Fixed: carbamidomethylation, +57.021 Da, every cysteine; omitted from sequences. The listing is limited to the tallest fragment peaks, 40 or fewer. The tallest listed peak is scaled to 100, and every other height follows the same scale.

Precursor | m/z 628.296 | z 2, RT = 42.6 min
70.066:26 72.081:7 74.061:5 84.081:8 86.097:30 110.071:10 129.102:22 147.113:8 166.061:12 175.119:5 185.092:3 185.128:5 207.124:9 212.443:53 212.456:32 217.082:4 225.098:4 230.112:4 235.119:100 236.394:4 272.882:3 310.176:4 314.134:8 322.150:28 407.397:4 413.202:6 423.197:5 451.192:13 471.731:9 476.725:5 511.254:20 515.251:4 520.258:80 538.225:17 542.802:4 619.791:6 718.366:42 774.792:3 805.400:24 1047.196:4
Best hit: TDPHSPPYWR
ID confidence: 0.99
Close rivals: none
Elemental formula: C58H78N16O16
Backbone bonds with an ion: 5 of 9
From protein: Endothelin-converting enzyme (CNAG_03935, J9VP38)
Protein positions: 874-883
Stretches of unproven order: T1-D2, P6-W9
Ions assigned: y1 (175.119) | y5 (718.366) | y6 (805.400) | y7++ (471.731) | y8++ (520.258) | b2 (217.082) | b3 (314.134) | b4 (451.192) | b5 (538.225) | y8-H2O++ (511.254) | a1 (74.061) | a4 (423.197) | int SP (185.092) | int PH-CO (207.124) | int HS (225.098) | int PH (235.119) | int PHS (322.150) | immonium P (70.066) | immonium H (110.071)

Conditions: The sample was prepared from Cryptococcus neoformans VNI. Recorded for this sample: strain: clinical isolate 2807 (VNI); material: cytoplasmic protein extract of yeast cells; medium: minimal medium. For digestion, trypsin was used. These spectra were measured on Q Exactive HF.